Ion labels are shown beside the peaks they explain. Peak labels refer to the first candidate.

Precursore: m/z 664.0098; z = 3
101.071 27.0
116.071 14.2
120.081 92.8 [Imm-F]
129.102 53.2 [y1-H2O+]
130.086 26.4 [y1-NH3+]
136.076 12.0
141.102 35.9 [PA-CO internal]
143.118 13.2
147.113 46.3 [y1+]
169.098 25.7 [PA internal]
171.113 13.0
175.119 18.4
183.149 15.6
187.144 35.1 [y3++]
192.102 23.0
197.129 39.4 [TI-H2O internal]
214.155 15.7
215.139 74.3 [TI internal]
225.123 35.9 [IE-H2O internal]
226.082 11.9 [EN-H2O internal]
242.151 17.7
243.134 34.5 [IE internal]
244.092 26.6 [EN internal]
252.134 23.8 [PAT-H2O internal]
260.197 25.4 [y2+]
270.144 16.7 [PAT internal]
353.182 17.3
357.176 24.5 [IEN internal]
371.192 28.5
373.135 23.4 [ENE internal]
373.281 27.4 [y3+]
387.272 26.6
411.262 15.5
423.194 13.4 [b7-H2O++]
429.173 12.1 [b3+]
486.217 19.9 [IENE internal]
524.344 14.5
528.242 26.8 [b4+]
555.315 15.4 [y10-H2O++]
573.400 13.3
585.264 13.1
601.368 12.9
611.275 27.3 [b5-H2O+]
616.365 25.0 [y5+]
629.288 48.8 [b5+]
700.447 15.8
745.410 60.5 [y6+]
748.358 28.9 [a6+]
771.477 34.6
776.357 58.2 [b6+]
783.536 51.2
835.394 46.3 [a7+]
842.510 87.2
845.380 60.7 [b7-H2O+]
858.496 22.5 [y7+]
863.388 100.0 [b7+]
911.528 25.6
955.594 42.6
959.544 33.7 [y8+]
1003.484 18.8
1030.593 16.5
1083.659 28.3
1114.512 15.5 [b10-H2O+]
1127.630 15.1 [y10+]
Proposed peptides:
* (+42.01)-DRDVTFSPATIENELIK (confident, 99%)
Elemental formula: C87H140N22O31
Precursor error: +1.0 ppm
Explained intensity: 67%
Bond coverage: 12 of 16
Organism: Homo sapiens
Observed mass: 1989.008 Da
Residues the ladder does not order: D1-D3, P8-A9, N13-E14

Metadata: In terms of species, the sample is from Homo sapiens. The digestion used trypsin. Fragmentation = HCD.